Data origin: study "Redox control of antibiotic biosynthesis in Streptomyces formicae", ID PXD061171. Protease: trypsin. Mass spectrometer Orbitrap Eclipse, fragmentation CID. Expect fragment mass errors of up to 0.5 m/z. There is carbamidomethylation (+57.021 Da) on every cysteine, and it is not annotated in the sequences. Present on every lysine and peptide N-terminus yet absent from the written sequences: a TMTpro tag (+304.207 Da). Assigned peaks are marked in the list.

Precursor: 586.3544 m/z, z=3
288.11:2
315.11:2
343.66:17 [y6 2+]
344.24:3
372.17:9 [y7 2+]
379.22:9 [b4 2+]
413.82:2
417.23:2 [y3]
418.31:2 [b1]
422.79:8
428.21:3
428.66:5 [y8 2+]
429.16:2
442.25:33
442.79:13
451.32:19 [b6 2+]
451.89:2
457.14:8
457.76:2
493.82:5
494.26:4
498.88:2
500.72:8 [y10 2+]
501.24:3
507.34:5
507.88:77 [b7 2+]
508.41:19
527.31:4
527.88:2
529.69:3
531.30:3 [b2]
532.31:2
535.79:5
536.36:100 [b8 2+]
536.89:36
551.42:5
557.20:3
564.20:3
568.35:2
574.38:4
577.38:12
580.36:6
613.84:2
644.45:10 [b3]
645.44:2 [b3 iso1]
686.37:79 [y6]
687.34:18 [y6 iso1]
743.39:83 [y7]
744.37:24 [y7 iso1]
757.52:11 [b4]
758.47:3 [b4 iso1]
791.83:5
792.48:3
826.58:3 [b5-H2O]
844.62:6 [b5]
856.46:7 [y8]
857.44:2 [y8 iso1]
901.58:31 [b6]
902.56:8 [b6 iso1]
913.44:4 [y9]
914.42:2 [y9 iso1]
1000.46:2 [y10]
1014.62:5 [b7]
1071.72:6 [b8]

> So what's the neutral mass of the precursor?
1756.041 Da, the result of (m/z minus 1.00728) times 3.

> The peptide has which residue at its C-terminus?
Arginine [R].

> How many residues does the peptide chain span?
14 residues long.

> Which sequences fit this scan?
LLLLSGIGPGDELR
ID confidence: 0.99
Alternatives: none found

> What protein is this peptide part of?
Choline dehydrogenase (KY5_7983c, A0A291QMQ5), residues 263 to 276.

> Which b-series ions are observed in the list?
b1, b2, b3, b4, b5, b6, b7 and b8.

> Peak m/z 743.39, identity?
At m/z 743.39 the ion is y7, which denotes the last 7 residues (GPGDELR), charge 1+.